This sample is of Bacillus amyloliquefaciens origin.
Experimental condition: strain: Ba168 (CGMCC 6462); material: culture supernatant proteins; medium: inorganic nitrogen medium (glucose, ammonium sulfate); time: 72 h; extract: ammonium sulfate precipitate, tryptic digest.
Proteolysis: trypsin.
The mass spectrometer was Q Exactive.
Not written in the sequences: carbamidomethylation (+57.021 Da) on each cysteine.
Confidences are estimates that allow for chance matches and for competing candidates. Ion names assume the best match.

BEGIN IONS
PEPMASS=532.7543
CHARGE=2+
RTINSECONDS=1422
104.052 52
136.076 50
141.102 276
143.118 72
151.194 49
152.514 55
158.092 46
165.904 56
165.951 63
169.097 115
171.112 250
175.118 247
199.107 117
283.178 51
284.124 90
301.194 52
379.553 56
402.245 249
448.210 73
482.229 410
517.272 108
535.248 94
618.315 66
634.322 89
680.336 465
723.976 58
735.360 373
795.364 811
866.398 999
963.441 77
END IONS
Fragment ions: 866.40 y_7+ | 795.36 y_6+ | 680.34 y_5+ | 482.23 y_8++ | 141.10 internal PA-CO | 171.11 a_2+ | 402.25 y_3+ | 175.12 y_1+ | 199.11 b_2+ | 169.10 internal PA | 517.27 y_4+ | 284.12 internal PAD | 963.44 y_8+ | 136.08 imm(Y) | 158.09 y_1-NH3+
Assignment: TPADYDQVR (0.99)
Mods: none
Theoretical neutral mass: 1063.4934 Da
Precursor mass error: +0.6 ppm
Matched intensity: 77%
Cleavages seen: 7 of 8
Protein: TasA (tasA, E4W6B9)
Precursor neutral mass: 1063.494 Da